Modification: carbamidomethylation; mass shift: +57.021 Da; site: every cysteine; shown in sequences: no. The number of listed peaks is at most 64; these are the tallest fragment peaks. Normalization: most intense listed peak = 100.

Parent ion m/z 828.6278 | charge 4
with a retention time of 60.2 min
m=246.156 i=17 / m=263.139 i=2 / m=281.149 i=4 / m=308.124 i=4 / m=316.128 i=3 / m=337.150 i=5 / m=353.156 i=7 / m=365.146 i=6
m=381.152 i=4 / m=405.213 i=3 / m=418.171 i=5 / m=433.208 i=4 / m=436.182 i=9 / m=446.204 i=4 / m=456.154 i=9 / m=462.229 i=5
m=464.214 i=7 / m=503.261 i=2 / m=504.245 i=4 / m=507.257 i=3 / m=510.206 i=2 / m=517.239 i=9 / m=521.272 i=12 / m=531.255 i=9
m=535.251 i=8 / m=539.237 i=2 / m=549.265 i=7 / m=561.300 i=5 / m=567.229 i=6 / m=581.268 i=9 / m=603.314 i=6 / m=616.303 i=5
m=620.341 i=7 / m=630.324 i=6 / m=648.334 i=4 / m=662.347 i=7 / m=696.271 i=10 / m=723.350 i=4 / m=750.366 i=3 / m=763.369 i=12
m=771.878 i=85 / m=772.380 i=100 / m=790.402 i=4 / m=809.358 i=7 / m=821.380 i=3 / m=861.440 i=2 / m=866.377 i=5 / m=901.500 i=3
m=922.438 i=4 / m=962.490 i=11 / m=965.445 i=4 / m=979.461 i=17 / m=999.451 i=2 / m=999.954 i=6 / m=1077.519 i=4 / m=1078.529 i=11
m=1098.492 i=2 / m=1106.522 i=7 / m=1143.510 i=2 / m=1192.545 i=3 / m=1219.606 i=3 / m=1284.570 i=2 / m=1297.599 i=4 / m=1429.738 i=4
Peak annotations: 246.156 [y2 +AR] | 381.152 [b4] | 567.229 [b5 +W] | 696.271 [b6 +E] | 809.358 [b7 +I] | 922.438 [b8 +L] | 979.461 [b9 +G] | 1078.529 [b10 +V] | 353.156 [a4] | 539.237 [a5]
First choice: GEGHWEILGVMPCM[Oxidation]DPPRDDTAQTINEAR - favoured; alternatively GEGHWEILGVM[Oxidation]PCMDPPRDDTAQTINEAR - outside chance
Protein: Plasma membrane ATPase 2 (PMA2, P19657)
Residues: 549-577
Organism: Saccharomyces cerevisiae

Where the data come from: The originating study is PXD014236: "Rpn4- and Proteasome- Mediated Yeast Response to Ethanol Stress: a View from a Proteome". Sample from Saccharomyces cerevisiae. Experimental condition: medium: YPD. The enzyme used for digestion was trypsin. Spectra from Q Exactive HF.